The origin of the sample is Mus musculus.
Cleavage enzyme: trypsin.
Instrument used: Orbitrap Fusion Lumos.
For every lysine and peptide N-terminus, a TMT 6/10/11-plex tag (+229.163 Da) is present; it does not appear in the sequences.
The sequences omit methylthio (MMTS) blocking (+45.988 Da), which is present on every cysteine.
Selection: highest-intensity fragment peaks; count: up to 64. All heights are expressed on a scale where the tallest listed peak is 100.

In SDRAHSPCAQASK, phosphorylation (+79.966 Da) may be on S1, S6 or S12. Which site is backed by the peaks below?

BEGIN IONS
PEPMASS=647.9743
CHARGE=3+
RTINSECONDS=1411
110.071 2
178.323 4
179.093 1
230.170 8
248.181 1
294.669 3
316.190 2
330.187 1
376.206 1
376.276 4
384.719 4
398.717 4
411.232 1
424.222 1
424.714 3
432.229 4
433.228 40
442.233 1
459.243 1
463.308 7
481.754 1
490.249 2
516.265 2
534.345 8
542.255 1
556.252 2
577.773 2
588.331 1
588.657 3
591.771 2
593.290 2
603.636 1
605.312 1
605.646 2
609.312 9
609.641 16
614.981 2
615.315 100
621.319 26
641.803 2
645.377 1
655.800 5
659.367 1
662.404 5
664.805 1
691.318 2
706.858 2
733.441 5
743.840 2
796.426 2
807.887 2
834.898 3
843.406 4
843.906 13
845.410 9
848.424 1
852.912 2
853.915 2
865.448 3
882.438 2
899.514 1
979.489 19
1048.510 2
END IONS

It sits on S6: SDRAHS[+79.9663]PCAQASK. The fragment evidence, b3^2+ at 294.669, b5^2+ at 398.717 and b2 at 432.229, agrees with S6 but not with S1. Evidence: y2 at 463.308, y3 at 534.345 and y7 at 979.489. Fits S6. Does not fit S12.

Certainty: secure, 99%
Fragment ions:
  615.315 parent-H3PO4^3+
  433.228 b6-H3PO4^2+
  979.489 y7
  534.345 y3
  230.170 tag ion
  463.308 y2
  662.404 y4
  655.800 b10-H3PO4^2+
  733.441 y5
  398.717 b5^2+
  376.276 y1
  432.229 b2
  294.669 b3^2+
  865.448 b6-H3PO4
  882.438 y6
  1048.510 y8-H3PO4
  591.771 b9-H3PO4^2+
  691.318 b11-H3PO4^2+
  796.426 b5
  593.290 y9-H3PO4^2+
  706.858 y11-H3PO4^2+
  556.252 b8-H3PO4^2+
  110.071 immonium H
  490.249 y7^2+
  481.754 b7-H3PO4^2+
  588.331 b3
  645.377 y4-NH3
  330.187 b4^2+
  659.367 b4